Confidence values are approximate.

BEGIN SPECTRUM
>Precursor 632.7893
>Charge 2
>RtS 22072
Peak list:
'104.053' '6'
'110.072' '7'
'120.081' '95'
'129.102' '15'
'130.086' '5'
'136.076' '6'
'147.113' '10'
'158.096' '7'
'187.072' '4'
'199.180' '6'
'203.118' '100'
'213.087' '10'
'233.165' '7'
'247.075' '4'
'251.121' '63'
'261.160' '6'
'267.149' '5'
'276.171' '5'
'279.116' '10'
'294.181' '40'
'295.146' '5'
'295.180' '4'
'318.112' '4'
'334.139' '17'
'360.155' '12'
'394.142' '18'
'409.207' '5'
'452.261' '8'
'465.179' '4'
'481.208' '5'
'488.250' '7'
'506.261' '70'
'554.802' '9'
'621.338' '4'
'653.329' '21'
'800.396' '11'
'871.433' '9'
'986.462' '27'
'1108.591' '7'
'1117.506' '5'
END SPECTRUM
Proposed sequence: FMDAFFPDFK (prob. 0.99)
Modifications: none; Precursor error: +0.5 ppm; Bond coverage: 9 of 9; From protein: Thioredoxin domain-containing protein 3 (NME8, Q8N427); Protein positions: 299-308; Taxon: Homo sapiens; Neutral mass: 1263.564 Da; Stretches of unproven order: none
Interpreted peaks:
mz,ion
120.081,imm F
506.261,y_4
251.121,a_2
294.181,y_2
986.462,y_8
653.329,y_5
394.142,b_3
334.139,int. DAF
129.102,y_1-H2O
360.155,int. FPD
800.396,y_6
213.087,int. PD
279.116,b_2
147.113,y_1
871.433,y_7
488.250,y_4-H2O
104.053,imm M
130.086,y_1-NH3
276.171,y_2-H2O
481.208,int. DAFF
409.207,y_3
295.146,int. FF
267.149,int. FF-CO
1117.506,y_9
247.075,int. MD
318.112,int. MDA
465.179,b_4
187.072,int. DA

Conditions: Sampled organism(s): Homo sapiens. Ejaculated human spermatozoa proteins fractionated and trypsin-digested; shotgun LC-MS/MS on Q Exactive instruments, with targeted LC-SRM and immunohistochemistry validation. Sample details: material: ejaculated spermatozoa. Protease for the digest: trypsin. Ion dissociation was performed by HCD.